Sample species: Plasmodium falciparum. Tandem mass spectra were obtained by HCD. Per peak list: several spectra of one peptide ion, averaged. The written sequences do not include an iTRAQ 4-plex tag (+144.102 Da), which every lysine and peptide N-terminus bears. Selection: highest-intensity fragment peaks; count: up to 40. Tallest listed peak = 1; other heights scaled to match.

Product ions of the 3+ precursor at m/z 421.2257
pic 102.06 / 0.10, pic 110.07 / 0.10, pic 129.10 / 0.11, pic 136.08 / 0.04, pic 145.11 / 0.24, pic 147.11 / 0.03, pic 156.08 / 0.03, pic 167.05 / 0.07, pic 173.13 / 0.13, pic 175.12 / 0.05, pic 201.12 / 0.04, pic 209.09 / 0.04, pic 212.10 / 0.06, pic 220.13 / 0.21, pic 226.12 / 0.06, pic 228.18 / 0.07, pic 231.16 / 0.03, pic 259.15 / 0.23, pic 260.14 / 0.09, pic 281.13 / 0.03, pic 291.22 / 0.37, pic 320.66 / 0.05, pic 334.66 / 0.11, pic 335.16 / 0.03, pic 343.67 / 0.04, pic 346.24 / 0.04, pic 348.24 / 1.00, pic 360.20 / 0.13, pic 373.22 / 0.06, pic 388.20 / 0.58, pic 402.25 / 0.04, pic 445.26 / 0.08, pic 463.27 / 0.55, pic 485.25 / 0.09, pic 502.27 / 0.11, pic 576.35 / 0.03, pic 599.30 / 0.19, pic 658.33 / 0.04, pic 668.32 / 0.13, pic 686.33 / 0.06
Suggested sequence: NEPNSLDGK 99%
PTMs: only the fixed ones | Molecular formula: C47[13C]6H88N14[15N]2O19 | Intensity explained: 76% | Organism: Plasmodium falciparum
Peak labels:
pic 102.06 / 0.10 E immonium, pic 110.07 / 0.10 n/a, pic 129.10 / 0.11 n/a, pic 136.08 / 0.04 n/a, pic 145.11 / 0.24 intact tag, pic 147.11 / 0.03 n/a, pic 156.08 / 0.03 n/a, pic 167.05 / 0.07 n/a, pic 173.13 / 0.13 int SL-CO, pic 175.12 / 0.05 n/a, pic 201.12 / 0.04 int SL, pic 209.09 / 0.04 n/a, pic 212.10 / 0.06 int PN, pic 220.13 / 0.21 n/a, pic 226.12 / 0.06 n/a, pic 228.18 / 0.07 n/a, pic 231.16 / 0.03 a(1), pic 259.15 / 0.23 b(1), pic 260.14 / 0.09 n/a, pic 281.13 / 0.03 n/a, pic 291.22 / 0.37 y(1), pic 320.66 / 0.05 n/a, pic 334.66 / 0.11 n/a, pic 335.16 / 0.03 n/a, pic 343.67 / 0.04 n/a, pic 346.24 / 0.04 n/a, pic 348.24 / 1.00 y(2), pic 360.20 / 0.13 a(2), pic 373.22 / 0.06 n/a, pic 388.20 / 0.58 b(2), pic 402.25 / 0.04 n/a, pic 445.26 / 0.08 y(3)-H2O, pic 463.27 / 0.55 y(3), pic 485.25 / 0.09 b(3), pic 502.27 / 0.11 y(8)²⁺, pic 576.35 / 0.03 y(4), pic 599.30 / 0.19 b(4), pic 658.33 / 0.04 a(5), pic 668.32 / 0.13 b(5)-H2O, pic 686.33 / 0.06 b(5)